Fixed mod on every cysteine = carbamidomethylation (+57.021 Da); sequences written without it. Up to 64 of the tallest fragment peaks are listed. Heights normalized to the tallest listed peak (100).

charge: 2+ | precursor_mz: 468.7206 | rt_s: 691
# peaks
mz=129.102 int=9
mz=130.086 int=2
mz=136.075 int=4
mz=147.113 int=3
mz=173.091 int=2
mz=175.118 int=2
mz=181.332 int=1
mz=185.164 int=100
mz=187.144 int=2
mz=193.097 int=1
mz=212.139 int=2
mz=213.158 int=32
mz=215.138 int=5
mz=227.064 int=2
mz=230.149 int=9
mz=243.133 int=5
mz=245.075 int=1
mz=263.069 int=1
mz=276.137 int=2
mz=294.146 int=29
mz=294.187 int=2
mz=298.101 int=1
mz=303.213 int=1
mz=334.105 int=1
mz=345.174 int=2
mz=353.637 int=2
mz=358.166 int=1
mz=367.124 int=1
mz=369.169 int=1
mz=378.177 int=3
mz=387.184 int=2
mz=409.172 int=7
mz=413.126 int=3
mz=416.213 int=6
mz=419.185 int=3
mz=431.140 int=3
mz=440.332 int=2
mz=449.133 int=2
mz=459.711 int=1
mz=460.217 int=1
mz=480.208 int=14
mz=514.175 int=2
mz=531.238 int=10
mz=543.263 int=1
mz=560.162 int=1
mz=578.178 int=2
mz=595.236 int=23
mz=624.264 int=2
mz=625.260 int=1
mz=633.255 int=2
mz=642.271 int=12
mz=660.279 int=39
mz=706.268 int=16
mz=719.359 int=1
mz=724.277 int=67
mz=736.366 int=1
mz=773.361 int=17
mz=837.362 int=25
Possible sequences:
- VLEDADM(+15.99)K 99%
Formula: C38H65N9O16S
Calculated monoisotopic mass: 935.4270 Da
Error: -0.4 ppm
Matched intensity: 89%
Bonds covered: 7 of 7
Protein's organism: Caenorhabditis elegans
Precursor neutral mass: 935.427 Da
Order taken from the database: none
Peak identities:
147.113,y1
294.146,y2
409.172,y3
480.208,y4
595.236,y5
724.277,y6
837.362,y7
419.185,y7++
213.158,b2
129.102,y1-H2O
130.086,y1-NH3
230.149,y2-CH4SO
276.137,y2-H2O
345.174,y3-CH4SO
416.213,y4-CH4SO
531.238,y5-CH4SO
660.279,y6-CH4SO
706.268,y6-H2O
353.637,y6-H2O++
773.361,y7-CH4SO
387.184,y7-CH4SO++
185.164,a2
459.711,p-H2O++
215.138,internal LE-CO
227.064,internal ED-H2O
243.133,internal LE
245.075,internal ED
263.069,internal DM(+15.99)
334.105,internal ADM(+15.99)
431.140,internal EDAD
449.133,internal DADM(+15.99)

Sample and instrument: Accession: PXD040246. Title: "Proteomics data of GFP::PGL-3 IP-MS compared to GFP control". Material from Caenorhabditis elegans was analysed. The sample: material: embryos; treatment: heat stress (26 °C); extract: GFP-Trap immunoprecipitation. Digestion was done with trypsin. Fragmentation: HCD; instrument: Orbitrap Exploris 480.